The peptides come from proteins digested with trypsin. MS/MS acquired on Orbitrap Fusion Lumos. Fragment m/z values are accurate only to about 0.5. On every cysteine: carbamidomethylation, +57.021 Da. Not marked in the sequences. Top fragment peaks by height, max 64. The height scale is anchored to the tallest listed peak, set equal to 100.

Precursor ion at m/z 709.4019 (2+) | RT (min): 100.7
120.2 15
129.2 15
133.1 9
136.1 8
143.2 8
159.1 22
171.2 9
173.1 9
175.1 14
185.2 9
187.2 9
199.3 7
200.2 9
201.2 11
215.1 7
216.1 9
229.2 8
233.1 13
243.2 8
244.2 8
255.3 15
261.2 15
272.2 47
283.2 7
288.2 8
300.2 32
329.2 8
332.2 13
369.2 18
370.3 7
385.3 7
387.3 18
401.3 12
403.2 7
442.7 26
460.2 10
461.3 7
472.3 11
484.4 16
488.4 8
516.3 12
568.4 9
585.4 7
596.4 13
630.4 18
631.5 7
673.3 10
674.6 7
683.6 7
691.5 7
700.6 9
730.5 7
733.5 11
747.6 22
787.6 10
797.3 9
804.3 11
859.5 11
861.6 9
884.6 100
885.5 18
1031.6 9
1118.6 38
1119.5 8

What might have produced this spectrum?
WLSFPGFVPVLR, 95%; else WLSFPGFVVPLR, 5%

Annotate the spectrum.
120.2 immonium F | 175.1 y1 | 272.2 a2 | 283.2 b2-17 | 288.2 y2 | 300.2 b2 | 369.2 b3-18 or y3-18 | 387.3 y3 or b3 | 484.4 y4 | 516.3 b4-18 | 700.6 prec-18(2+) | 730.5 y6 | 787.6 y7 | 884.6 y8 | 885.5 y8 13C | 1031.6 y9 | 1118.6 y10 | 1119.5 y10 13C

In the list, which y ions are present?
y1, y2, y4, y6, y7, y8, y9 and y10.

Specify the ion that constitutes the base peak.
m/z 884.6, ion y8, the last 8 residues (PGFVPVLR), charge 1+.

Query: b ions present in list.
b2.

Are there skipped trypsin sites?
None present.